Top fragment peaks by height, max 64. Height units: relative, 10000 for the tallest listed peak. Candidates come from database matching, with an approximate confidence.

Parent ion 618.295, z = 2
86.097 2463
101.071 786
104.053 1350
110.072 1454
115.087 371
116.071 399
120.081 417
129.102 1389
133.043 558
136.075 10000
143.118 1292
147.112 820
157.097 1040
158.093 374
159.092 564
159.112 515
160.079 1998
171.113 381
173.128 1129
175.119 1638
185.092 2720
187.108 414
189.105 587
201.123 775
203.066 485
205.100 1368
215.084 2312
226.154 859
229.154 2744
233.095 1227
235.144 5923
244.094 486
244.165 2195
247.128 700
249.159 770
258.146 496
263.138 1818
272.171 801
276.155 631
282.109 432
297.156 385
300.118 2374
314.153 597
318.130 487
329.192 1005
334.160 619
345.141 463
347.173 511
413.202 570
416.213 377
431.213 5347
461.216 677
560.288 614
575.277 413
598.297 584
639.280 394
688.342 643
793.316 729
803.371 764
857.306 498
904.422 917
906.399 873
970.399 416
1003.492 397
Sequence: MTVTDQVNCPK
Match confidence: firm, 99%
PTMs: none
Explained intensity: 23%
Backbone bonds with an ion: 9 of 10
Protein's organism: Homo sapiens
Precursor neutral mass: 1234.575 Da
Residues the ladder does not order: M1-T2
Identified fragments:
- immonium Q, 101.07
- immonium M, 104.05
- y1-H2O, 129.10
- y1, 147.11
- a2, 205.10
- b2-H2O, 215.08
- y2-H2O, 226.15
- b2, 233.10
- y2, 244.17
- b3-H2O, 314.15
- y3, 347.17
- y4, 461.22
- y5, 560.29
- y6, 688.34
- y7, 803.37
- y8, 904.42
- y9, 1003.49

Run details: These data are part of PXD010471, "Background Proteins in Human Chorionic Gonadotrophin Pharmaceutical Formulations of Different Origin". The sample comes from Homo sapiens. Proteins were subjected to digestion with trypsin. MS2 spectra: HCD, acquired on Q Exactive.